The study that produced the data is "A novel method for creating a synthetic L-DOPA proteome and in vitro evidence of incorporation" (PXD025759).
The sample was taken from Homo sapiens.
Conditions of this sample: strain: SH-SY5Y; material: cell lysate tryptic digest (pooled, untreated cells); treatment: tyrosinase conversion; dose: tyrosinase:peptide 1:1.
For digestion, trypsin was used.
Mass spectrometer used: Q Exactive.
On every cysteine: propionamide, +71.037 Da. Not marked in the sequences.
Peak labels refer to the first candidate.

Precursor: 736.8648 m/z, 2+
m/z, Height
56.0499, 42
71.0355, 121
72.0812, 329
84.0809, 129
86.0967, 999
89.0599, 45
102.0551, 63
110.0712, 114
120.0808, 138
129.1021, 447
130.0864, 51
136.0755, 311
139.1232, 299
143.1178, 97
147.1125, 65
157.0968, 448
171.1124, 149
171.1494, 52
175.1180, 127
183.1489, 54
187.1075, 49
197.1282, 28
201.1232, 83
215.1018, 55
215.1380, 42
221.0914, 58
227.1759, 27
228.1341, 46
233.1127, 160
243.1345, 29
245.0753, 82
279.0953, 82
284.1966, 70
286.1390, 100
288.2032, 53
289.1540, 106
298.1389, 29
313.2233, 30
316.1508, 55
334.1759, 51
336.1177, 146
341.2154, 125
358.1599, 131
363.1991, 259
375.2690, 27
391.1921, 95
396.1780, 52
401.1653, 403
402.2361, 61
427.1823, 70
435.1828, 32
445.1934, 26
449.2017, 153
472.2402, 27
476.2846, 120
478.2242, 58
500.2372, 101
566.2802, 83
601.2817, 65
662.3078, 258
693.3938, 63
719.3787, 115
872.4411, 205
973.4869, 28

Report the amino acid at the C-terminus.
That is arginine (R).

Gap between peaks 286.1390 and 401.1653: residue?
Between the peaks lies a gap of 115.0263, matching aspartate (D), for which the residue mass is 115.0269.

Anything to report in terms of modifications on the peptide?
Yes, it has carbamylation on the N-terminus.

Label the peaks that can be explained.
- imm. V, 72.0812
- imm. L/I, 86.0967
- imm. E, 102.0551
- a1, 129.1021
- b1, 157.0968
- y1, 175.1180
- internal-DV-28, 187.1075
- internal-VT, 201.1232
- internal-DV, 215.1018
- internal-ED, 245.0753
- b2, 286.1390
- internal-DVT-18, 298.1389
- internal-DVT, 316.1508
- y3, 363.1991
- b3, 401.1653
- internal-EDVT, 445.1934
- a4, 472.2402
- y4, 478.2242
- b4, 500.2372
- b5, 601.2817
- y6, 662.3078
- y8, 872.4411
- y9, 973.4869

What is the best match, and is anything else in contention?
[Carbamyl]-IEDVTPIPSDSTR
Posterior probability: 90%

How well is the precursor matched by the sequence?
Against the calculated m/z of 736.8650, the error is -0.3 ppm.

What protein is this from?
Small ribosomal subunit protein uS11 (RPS14, P62263), residues 129 to 141.